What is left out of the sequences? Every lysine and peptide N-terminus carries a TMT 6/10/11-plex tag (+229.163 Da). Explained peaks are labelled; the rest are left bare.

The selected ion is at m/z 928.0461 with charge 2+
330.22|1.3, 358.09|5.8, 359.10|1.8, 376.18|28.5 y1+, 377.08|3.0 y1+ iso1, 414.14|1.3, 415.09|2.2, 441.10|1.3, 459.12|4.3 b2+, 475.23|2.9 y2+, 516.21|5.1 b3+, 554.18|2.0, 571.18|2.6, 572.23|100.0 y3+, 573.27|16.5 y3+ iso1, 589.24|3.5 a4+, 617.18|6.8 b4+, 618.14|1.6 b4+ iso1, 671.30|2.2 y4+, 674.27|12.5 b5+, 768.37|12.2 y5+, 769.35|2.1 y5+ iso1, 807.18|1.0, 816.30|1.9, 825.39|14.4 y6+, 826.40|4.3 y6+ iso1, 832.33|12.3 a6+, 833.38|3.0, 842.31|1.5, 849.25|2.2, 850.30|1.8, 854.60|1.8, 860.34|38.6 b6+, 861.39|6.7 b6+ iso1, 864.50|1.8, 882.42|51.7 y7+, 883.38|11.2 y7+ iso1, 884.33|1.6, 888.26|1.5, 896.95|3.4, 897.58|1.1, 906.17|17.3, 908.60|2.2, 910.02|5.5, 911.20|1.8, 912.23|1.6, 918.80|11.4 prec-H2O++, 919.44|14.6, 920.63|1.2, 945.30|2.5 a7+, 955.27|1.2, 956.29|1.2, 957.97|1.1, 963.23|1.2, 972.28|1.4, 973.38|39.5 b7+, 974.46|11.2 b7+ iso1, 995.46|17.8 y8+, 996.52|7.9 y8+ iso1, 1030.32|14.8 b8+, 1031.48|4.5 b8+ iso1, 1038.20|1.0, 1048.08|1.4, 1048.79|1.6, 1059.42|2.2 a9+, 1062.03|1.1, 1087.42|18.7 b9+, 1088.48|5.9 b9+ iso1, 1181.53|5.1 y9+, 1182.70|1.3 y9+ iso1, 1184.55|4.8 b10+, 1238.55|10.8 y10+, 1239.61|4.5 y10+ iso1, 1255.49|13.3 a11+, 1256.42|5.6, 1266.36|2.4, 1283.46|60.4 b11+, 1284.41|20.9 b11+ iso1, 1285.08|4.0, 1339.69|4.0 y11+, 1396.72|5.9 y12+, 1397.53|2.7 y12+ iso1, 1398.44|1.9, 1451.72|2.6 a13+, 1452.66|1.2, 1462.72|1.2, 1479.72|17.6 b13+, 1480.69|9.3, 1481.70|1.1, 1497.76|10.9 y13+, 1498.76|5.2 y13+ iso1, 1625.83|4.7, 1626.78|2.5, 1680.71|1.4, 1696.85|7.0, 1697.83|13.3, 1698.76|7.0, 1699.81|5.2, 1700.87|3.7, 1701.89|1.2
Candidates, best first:
#1 QTGTGWIGGPVPVK 99%
Chemical formula: C80[13C]8H141N19[15N]2O22 | Mass error: +0.4 ppm | Intensity explained: 79% | From protein: Trinucleotide repeat-containing gene 6C protein (TNRC6C, Q9HCJ0) | Protein's organism: Homo sapiens

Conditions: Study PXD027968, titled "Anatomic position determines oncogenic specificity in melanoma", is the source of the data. In terms of species, the sample is from Homo sapiens. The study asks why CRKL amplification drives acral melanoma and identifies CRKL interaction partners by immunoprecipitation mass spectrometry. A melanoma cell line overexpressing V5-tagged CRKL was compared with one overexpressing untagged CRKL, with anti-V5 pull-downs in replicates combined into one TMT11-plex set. Experimental condition: strain: WM3918; material: melanoma cells; genotype: CRKL overexpression; extract: anti-V5 immunoprecipitation; multiplexed groups: V5-tagged CRKL bait (6 replicates) and untagged CRKL control (5 replicates). enzyme=trypsin. Measured on Orbitrap Fusion Lumos (CID). Fragment tolerance: 0.5 m/z.